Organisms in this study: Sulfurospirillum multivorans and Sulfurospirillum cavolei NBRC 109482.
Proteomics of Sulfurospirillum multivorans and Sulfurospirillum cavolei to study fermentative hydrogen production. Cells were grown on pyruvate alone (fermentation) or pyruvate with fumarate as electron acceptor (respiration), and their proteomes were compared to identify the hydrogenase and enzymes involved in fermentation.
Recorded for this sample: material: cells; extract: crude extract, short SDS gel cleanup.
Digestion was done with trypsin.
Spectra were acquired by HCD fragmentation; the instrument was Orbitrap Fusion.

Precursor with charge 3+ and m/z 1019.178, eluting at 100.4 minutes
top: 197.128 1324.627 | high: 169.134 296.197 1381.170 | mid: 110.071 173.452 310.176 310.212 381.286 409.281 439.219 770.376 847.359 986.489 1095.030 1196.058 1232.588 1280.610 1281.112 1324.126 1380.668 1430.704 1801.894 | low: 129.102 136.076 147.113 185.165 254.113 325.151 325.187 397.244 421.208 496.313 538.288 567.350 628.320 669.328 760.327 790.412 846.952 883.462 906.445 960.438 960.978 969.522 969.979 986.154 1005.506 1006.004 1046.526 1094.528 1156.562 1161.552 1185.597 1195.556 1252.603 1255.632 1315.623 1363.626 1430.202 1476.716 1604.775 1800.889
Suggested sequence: VPVISGLSDSYHPVQLMADYLTMVEYK, probability 0.99
Molecular formula: C139H215N31O42S2
Calculated mass: 3054.5082 Da
Backbone bonds with an ion: 21 of 26
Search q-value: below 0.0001
Source protein: Ornithine carbamoyltransferase (argF, A0AA86AKA3)
Observed mass: 3054.512 Da
Explained peaks: 147.113 y1 +K, 310.176 y2 +Y, 439.219 y3 +E, 538.288 y4 +V, 669.328 y5 +M, 770.376 y6 +T, 883.462 y7 +L, 1046.526 y8 +Y, 1161.552 y9 +D, 1232.588 y10 +A, 1363.626 y11 +M, 1476.716 y12 +L, 1604.775 y13 +Q, 1800.889 y15 +PV, 1094.528 y18++ +SYH, 1195.556 y20++ +SD, 1280.610 y22++ +GL, 1324.126 y23++ +S, 1380.668 y24++ +I, 1430.202 y25++ +V, 986.154 y26+++ +P, 197.128 b2 +VP, 296.197 b3 +V, 409.281 b4 +I, 496.313 b5 +S, 1255.632 b12, 628.320 b12++, 790.412 b15++ +PVQ, 846.952 b16++ +L, 1005.506 b19++ +MAD, 129.102 y1-H2O, 421.208 y3-H2O, 1315.623 y23-NH3++, 1185.597 b22-NH3++, 169.134 a2, 381.286 a4, 310.212 internal PVI, 325.187 internal PVQ, 397.244 internal PVIS, 567.350 internal PVISGL, 110.071 imm(H), 136.076 imm(Y), 986.489 y26+++ iso1, 1006.004 b19++ iso1, 1095.030 y18++ iso1, 1196.058 y20++ iso1, 1281.112 y22++ iso1, 1324.627 y23++ iso1, 1381.170 y24++ iso1, 1430.704 y25++ iso1, 1801.894 y15 iso1